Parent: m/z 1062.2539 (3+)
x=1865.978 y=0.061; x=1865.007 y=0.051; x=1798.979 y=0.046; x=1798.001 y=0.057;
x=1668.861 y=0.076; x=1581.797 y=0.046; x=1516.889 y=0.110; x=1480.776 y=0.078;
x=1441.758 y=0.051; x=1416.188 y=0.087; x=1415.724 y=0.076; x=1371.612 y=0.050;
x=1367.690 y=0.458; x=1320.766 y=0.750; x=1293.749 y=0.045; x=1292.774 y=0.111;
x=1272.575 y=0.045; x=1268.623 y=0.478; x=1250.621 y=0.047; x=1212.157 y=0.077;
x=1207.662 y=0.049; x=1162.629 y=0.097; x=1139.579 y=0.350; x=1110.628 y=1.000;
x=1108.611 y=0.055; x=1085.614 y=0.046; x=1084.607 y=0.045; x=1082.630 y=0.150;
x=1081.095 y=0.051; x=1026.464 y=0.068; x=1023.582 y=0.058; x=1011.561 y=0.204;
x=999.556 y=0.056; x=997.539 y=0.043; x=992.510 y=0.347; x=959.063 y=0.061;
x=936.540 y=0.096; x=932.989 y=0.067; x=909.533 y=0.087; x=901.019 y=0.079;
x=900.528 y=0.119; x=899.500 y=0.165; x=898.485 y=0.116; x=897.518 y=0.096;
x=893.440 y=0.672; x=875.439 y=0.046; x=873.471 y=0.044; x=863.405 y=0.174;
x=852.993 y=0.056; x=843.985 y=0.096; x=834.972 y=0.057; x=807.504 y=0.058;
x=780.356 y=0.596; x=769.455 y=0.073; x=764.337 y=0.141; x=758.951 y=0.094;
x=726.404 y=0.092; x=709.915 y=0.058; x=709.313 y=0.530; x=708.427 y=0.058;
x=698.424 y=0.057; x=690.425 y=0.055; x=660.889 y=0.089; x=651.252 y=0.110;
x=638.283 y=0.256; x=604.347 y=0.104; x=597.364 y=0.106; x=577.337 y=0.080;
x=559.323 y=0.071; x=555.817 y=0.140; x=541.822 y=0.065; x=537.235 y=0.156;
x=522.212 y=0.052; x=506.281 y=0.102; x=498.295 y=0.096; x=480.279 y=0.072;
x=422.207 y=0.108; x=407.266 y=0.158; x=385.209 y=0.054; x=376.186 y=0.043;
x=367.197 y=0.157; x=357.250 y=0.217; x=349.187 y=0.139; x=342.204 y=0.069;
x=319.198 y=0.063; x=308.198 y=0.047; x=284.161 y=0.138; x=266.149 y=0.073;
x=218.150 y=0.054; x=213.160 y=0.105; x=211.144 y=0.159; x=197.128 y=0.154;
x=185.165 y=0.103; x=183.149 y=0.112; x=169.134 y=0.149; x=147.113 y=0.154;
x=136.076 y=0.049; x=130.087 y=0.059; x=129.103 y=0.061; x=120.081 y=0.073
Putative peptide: LVEISRAQNVPLPVSTLVEFVIAATDCTAK - almost certain, 99%
PTMs: none; Chemical formula: C142H238N36O44S; Precursor mass error: +5.8 ppm; From protein: Alpha-2-HS-glycoprotein (Ahsg, P29699); Position in protein: 182-211; Measured neutral mass: 3183.740 Da; Stretches of unproven order: L1-V2, I4-R6, P13-V14, S15-T16
What each peak is: 147.113 -> y1 | 218.150 -> y2 | 319.198 -> y3 | 422.207 -> y4 | 537.235 -> y5 | 638.283 -> y6 | 709.313 -> y7 | 780.356 -> y8 | 893.440 -> y9 | 992.510 -> y10 | 1139.579 -> y11 | 1268.623 -> y12 | 1367.690 -> y13 | 1480.776 -> y14 | 1668.861 -> y16 | 932.989 -> y18++ | 213.160 -> b2 | 342.204 -> b3 | 698.424 -> b6 | 769.455 -> b7 | 897.518 -> b8 | 1011.561 -> b9 | 506.281 -> b9++ | 1110.628 -> b10 | 555.817 -> b10++ | 604.347 -> b11++ | 1320.766 -> b12 | 660.889 -> b12++ | 1516.889 -> b14 | 758.951 -> b14++ | 852.993 -> b16++ | 909.533 -> b17++ | 959.063 -> b18++ | 1023.582 -> b19++ | 129.103 -> y1-H2O | 130.087 -> y1-NH3 | 875.439 -> y9-H2O | 1250.621 -> y12-H2O | 843.985 -> b16-H2O++ | 900.528 -> b17-H2O++ | 901.019 -> b17-NH3++ | 185.165 -> a2 | 1082.630 -> a10 | 1292.774 -> a12 | 169.134 -> internal-VP-CO | 183.149 -> internal-PL-CO | 197.128 -> internal-VP | 211.144 -> internal-PL | 266.149 -> internal-PVS-H2O | 284.161 -> internal-PVS | 308.198 -> internal-PLP | 376.186 -> internal-VEF | 385.209 -> internal-PVST | 407.266 -> internal-VPLP | 498.295 -> internal-PVSTL | 597.364 -> internal-PVSTLV | 120.081 -> F immonium

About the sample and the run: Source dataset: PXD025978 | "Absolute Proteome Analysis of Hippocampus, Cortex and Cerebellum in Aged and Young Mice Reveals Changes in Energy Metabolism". The sample analysed here came from Mus musculus. Sample conditions: strain: C57BL/10J; extract: SDS lysate, MED FASP LysC and trypsin digest. Digestion of the proteins employed trypsin. Tandem mass spectra were obtained on Q Exactive HF by means of HCD fragmentation.